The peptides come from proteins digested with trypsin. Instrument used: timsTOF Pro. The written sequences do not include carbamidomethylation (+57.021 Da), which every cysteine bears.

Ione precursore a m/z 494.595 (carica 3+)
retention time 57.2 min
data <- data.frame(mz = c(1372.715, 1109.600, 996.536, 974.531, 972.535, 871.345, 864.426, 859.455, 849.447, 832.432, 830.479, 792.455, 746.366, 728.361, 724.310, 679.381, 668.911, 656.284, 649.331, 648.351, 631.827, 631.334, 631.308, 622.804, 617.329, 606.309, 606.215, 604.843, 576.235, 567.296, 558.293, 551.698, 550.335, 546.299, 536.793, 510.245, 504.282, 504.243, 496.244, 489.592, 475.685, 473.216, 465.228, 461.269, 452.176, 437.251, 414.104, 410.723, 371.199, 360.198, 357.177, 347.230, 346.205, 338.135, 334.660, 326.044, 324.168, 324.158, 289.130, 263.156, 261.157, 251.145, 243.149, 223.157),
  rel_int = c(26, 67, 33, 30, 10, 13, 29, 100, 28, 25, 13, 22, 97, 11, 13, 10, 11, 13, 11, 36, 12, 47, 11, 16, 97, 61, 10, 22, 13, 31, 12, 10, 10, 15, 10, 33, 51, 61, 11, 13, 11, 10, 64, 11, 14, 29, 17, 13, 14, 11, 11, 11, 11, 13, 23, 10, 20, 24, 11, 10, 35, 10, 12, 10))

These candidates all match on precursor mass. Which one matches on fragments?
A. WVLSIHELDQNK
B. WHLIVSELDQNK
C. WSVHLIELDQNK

C, WSVHLIELDQNK.

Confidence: firm
Identified fragments: 261.157 [y2], 324.168 [int. SVH], 357.177 [int. LDQ], 437.251 [int. SVHL], 504.243 [y4], 510.245 [b4], 546.299 [y9-H2O 2+], 604.843 [y10 2+], 617.329 [y5], 648.351 [y11 2+], 728.361 [y6-H2O], 746.366 [y6], 859.455 [y7], 972.535 [y8], 1109.600 [y9]